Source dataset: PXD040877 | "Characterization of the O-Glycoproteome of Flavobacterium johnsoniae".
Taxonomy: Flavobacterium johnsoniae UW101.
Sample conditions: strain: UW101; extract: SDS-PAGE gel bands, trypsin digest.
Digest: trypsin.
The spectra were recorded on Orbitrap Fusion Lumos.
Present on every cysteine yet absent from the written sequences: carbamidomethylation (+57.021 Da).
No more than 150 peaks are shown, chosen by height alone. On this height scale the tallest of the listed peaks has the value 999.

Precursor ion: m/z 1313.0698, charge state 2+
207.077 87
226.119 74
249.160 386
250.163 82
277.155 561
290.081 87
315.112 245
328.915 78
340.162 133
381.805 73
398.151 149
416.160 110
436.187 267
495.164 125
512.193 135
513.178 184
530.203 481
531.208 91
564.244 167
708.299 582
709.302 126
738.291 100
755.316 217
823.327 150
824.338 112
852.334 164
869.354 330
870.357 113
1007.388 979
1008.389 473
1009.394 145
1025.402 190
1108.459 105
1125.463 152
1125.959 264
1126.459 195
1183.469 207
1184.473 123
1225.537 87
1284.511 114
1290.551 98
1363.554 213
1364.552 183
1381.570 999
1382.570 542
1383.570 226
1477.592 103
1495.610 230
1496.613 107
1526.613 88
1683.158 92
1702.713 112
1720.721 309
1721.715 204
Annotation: 436.187 is y3, 564.244 is y5, 708.299 is y7, 823.327 is y8, 1025.402 is y9, 1183.469 is y11, 1284.511 is y12, 1381.570 is y13, 1495.610 is y14, 1720.721 is y16, 1125.463 is y21^2+, 277.155 is b2, 1007.388 is y9-H2O, 1363.554 is y13-H2O, 1477.592 is y14-H2O, 1702.713 is y16-H2O, 249.160 is a2, 226.119 is int. PQ, 290.081 is int. CE, 315.112 is int. PGC, 340.162 is int. NPQ, 416.160 is int. PGCT, 530.203 is int. PGCTN, 250.163 is a2 iso1, 531.208 is int. PGCTN iso1, 709.302 is y7 iso1, 1008.389 is y9-H2O iso1, 1009.394 is y9-H2O iso2, 1125.959 is y21^2+ iso1, 1126.459 is y21^2+ iso2, 1184.473 is y11 iso1, 1364.552 is y13-H2O iso1, 1382.570 is y13 iso1, 1383.570 is y13 iso2, 1496.613 is y14 iso1, 1721.715 is y16 iso1
Likeliest peptide: YIVPGCTNPQNPTGTW[+15.9949]DGSGACEK
Confidence in the match: 90%
Calculated monoisotopic mass: 2624.1272 Da; Share of listed intensity explained: 80%; Bonds covered: 12 of 23; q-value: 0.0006; Protein match: Chitinase ChiA (chiA, A5FB63); Residues: 333-356; Observed mass: 2624.125 Da; Order taken from the database: Y1-I2, P4-N8, P9-Q10, G14-T15, G18-S19, G20-A21, C22-K24